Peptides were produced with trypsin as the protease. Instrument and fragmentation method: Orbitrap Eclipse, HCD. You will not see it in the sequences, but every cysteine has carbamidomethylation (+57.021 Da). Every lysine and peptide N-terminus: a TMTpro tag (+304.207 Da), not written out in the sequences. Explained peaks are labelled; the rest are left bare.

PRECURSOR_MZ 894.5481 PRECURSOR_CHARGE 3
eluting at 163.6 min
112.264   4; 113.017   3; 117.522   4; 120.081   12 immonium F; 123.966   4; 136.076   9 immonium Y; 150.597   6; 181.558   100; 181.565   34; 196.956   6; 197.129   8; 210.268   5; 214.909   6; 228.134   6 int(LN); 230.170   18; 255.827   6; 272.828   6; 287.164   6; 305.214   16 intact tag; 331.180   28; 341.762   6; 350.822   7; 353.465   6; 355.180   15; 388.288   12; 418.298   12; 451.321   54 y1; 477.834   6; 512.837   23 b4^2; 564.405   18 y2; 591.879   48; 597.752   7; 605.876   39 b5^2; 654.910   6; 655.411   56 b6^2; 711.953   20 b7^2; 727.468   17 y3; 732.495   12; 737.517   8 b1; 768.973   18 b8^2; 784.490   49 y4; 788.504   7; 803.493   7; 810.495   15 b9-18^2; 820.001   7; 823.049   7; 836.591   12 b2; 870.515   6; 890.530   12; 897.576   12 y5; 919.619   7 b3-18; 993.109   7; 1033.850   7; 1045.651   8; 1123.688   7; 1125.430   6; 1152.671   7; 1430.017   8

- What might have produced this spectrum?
  * KVTSWVLNTFLGYLK 0.99

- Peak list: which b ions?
  b1, b2, b4, b5, b6, b7 and b8.